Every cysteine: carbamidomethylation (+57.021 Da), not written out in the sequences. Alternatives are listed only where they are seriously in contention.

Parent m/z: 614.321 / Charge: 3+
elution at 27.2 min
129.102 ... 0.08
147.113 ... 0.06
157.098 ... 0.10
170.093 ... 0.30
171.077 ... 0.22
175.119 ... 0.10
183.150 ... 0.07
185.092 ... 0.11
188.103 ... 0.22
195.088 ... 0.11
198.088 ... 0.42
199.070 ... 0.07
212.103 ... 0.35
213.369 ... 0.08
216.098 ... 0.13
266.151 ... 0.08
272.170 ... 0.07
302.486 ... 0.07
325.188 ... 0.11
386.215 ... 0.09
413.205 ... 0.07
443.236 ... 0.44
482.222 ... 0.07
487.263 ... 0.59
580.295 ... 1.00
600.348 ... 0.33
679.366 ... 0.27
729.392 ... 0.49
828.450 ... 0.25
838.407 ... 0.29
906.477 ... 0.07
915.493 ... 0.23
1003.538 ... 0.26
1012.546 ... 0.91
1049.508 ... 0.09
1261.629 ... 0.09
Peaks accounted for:
* 175.119 = y1
* 386.215 = y4
* 443.236 = y5
* 580.295 = y6
* 679.366 = y7
* 906.477 = y9
* 1003.538 = y10
* 838.407 = b9
* 1049.508 = b11
* 171.077 = b2-18
* 212.103 = GGP internal
* 325.188 = LPN internal
Call: TSTGHGSPLPNLVHGGPGR
Match confidence: probable, 90%
Other possibilities: n/a
PTMs: none
Molecular formula: C78H125N27O25
Matched intensity: 40%
Backbone bonds with an ion: 8 of 18
Neutral mass: 1839.941 Da
Residues whose order the peaks leave open: T1-L9, G16-G18

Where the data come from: Origin (species): Microbacterium sp. The sample: strain: HG3. enzyme=trypsin. The mass spectrometer used for acquisition was Q Exactive HF.